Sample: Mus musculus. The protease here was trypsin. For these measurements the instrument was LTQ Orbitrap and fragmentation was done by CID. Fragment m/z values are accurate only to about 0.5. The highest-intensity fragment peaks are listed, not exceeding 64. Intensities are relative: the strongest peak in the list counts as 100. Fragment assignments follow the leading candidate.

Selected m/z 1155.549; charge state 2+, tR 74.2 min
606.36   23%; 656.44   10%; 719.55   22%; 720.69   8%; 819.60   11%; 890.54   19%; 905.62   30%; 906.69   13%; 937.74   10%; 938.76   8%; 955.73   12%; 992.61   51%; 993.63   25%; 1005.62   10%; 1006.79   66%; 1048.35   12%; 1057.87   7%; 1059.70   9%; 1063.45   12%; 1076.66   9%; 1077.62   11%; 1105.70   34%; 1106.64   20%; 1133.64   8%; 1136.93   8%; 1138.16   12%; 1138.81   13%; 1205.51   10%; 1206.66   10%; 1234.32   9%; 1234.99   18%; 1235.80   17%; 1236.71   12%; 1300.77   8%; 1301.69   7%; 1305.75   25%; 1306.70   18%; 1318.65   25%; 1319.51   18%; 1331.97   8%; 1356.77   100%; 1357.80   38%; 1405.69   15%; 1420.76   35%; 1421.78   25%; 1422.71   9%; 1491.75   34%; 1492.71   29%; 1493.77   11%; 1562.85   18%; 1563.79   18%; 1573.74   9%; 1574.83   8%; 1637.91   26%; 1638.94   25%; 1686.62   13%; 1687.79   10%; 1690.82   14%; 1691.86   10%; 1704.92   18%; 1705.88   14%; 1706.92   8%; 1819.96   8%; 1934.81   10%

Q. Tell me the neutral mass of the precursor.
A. Taking the proton mass 1.00728 off the m/z and then multiplying by 2 gives 2309.083 Da.

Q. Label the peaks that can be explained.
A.
606.36  y5
719.55  y6
905.62  y7
992.61  y8
1105.70  y9
1305.75  y11
1420.76  y12
1491.75  y13
1562.85  y14
1690.82  y15
1819.96  y16
1048.35  y18^2+
819.60  b7
890.54  b8
1005.62  b9
1076.66  b10
1205.51  b11
1318.65  b12
1405.69  b13
1704.92  b15
1300.77  b12-H2O
1573.74  b14-H2O
720.69  y6 isotope
906.69  y7 isotope
993.63  y8 isotope
1106.64  y9 isotope
1206.66  b11 isotope
1306.70  y11 isotope
1319.51  b12 isotope
1421.78  y12 isotope
1492.71  y13 isotope
1563.79  y14 isotope
1691.86  y15 isotope
1705.88  b15 isotope

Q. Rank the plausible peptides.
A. SQQFEQAADAELSWITETQK
Conf.: 99%
Also possible: none

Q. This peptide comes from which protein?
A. Dystonin (Dst, Q91ZU6), residues 5652 to 5671.

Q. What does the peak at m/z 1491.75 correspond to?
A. m/z 1491.75 corresponds to y13, i.e. the last 13 residues (ADAELSWITETQK), charge 1+.

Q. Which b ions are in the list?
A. b7, b8, b9, b10, b11, b12, b13 and b15.

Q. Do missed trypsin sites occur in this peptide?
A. None were missed.